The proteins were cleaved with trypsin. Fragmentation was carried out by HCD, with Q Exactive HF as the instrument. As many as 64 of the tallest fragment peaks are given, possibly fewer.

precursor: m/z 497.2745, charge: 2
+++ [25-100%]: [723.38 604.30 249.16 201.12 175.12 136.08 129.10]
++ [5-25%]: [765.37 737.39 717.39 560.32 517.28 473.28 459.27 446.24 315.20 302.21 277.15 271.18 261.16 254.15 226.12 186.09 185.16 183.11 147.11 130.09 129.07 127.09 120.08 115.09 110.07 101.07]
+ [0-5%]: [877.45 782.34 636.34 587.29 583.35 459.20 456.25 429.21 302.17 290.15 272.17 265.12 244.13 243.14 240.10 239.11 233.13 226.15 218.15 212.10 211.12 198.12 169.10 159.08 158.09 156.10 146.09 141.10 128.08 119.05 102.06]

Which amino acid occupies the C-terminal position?
Residue: lysine (K).

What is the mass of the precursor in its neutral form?
992.534 Da. Working: subtract the proton mass 1.00728 from the m/z, then multiply by 2.

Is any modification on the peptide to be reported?
No reportable modification.

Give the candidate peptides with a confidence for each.
#1 LYISAGQNK, probability 99%

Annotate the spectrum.
101.07 imm. Q, 129.10 y1-H2O+, 130.09 y1-NH3+, 136.08 imm. Y, 147.11 y1+, 243.14 y2-H2O+, 244.13 y2-NH3+, 249.16 a2+, 261.16 y2+, 277.15 b2+, 429.21 y4-NH3+, 446.24 y4+, 459.27 b4-H2O+, 517.28 y5+, 587.29 y6-NH3+, 604.30 y6+, 717.39 y7+

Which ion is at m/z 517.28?
The signal at m/z 517.28 corresponds to y5+, namely the last 5 residues (AGQNK), charge 1+.